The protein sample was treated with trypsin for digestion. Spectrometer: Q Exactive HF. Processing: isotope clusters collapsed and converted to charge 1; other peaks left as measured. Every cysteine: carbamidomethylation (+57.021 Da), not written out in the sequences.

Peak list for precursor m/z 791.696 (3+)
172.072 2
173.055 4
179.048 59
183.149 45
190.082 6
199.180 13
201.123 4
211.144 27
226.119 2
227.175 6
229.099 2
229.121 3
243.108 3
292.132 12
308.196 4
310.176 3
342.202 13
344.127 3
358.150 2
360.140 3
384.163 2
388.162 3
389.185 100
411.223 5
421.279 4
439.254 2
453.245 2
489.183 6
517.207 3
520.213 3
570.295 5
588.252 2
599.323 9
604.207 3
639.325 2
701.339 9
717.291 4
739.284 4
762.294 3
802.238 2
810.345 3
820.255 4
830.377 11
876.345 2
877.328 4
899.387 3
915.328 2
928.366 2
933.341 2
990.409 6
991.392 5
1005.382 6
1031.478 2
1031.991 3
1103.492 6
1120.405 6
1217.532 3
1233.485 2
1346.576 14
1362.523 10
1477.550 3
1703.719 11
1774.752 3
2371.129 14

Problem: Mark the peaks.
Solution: [(179.048, "y1+"), (292.132, "y2+"), (389.185, "y3+"), (599.323, "y5+"), (227.175, "b2+"), (342.202, "b3+"), (439.254, "b4+"), (570.295, "b5+"), (701.339, "b6+"), (830.377, "b7+"), (990.409, "b8+"), (1103.492, "b9+"), (1217.532, "b10+"), (1346.576, "b11+"), (1703.719, "b14+"), (1774.752, "b15+"), (199.180, "a2+"), (172.072, "NG internal"), (183.149, "PI-CO internal"), (211.144, "PI internal"), (226.119, "GAP internal"), (229.099, "PM internal"), (243.108, "NGA internal"), (308.196, "PIP internal"), (344.127, "DPM internal"), (358.150, "WNG internal"), (360.140, "PMM internal"), (388.162, "CLN internal"), (421.279, "PIPI internal"), (489.183, "PMME internal"), (517.207, "ECLN internal"), (762.294, "PMMECL internal")]

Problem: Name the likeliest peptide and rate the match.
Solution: IIDPMMECLNEWNGAPIPIC
How sure: 0.99
Competing matches: none close

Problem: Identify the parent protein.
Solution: Phenylalanine ammonia-lyase 1 (PAL1, P35510), residues 706 to 725; the same sequence is also encoded elsewhere (other genes: 1).

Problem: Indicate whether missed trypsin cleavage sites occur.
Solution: It has none.